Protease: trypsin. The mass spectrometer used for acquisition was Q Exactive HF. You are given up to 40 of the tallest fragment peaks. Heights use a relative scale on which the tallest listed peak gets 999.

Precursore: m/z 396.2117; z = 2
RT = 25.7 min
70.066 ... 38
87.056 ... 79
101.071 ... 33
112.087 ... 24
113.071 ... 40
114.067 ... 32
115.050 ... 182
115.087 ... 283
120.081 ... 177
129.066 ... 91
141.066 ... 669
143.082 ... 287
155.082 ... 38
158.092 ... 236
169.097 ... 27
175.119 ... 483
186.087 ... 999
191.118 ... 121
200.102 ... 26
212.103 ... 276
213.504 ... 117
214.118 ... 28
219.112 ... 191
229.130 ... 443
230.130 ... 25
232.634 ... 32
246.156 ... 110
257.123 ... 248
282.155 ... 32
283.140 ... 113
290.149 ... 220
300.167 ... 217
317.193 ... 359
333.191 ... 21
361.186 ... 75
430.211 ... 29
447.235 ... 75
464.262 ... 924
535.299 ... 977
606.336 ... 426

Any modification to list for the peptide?
Modifications to report: none.

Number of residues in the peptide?
Residues: 9.

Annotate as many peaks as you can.
175.12 → y1
246.16 → y2
317.19 → y3
464.26 → y4
232.63 → y4^2
535.30 → y5
606.34 → y6
115.05 → b2
186.09 → b3
257.12 → b4
229.13 → y2-NH3
300.17 → y3-NH3
447.24 → y4-NH3
87.06 → a2
158.09 → a3
101.07 → int GA-CO
115.09 → int AA-CO
129.07 → int GA
143.08 → int AA
191.12 → int AF-CO
200.10 → int GAA
214.12 → int AAA
219.11 → int AF
290.15 → int AAF
361.19 → int AAAF
112.09 → R-NH3 immonium
120.08 → F immonium

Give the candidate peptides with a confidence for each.
GGAAAFAAR - 0.99

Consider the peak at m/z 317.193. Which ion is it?
m/z 317.193 is labelled y3, which refers to the last 3 residues (AAR), charge 1+.

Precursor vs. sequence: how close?
The error is +0.3 ppm, given a calculated m/z of 396.2116.